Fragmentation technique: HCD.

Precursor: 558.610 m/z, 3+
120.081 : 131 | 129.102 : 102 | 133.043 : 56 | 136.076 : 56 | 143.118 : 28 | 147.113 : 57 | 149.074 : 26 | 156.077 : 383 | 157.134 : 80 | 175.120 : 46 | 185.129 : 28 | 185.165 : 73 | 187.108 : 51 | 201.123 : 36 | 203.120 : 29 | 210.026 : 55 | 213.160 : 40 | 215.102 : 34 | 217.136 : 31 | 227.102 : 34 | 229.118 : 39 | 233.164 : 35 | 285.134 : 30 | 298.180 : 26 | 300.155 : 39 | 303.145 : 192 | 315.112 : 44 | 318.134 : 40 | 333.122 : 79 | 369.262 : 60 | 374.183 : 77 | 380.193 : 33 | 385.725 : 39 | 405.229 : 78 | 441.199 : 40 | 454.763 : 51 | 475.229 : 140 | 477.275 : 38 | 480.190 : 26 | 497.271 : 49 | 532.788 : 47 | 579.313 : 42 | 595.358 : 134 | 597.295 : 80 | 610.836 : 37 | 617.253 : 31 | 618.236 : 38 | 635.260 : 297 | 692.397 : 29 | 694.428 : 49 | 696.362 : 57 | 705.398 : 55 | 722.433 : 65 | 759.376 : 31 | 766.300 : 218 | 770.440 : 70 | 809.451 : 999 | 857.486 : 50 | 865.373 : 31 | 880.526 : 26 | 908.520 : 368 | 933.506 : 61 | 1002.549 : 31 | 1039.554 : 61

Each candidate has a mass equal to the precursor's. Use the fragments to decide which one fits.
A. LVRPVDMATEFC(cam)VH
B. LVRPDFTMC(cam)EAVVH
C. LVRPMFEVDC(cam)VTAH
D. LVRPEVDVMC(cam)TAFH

D

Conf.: 0.99
Ions assigned:
156.077,y1 +H
303.145,y2 +F
374.183,y3 +A
475.229,y4 +T
635.260,y5 +C(cam)
318.134,y5++
766.300,y6 +M
865.373,y7 +V
213.160,b2 +LV
369.262,b3 +R
595.358,b5 +PE
298.180,b5++
694.428,b6 +V
809.451,b7 +D
405.229,b7++
908.520,b8 +V
454.763,b8++
1039.554,b9 +M
285.134,y2-H2O
617.253,y5-H2O
185.165,a2
880.526,a8
187.108,int. VD-CO
201.123,int. EV-CO
215.102,int. VD
227.102,int. PE
229.118,int. EV
315.112,int. C(cam)TA-H2O
333.122,int. C(cam)TA
441.199,int. PEVD
480.190,int. C(cam)TAF
120.081,immonium F
133.043,immonium C(cam)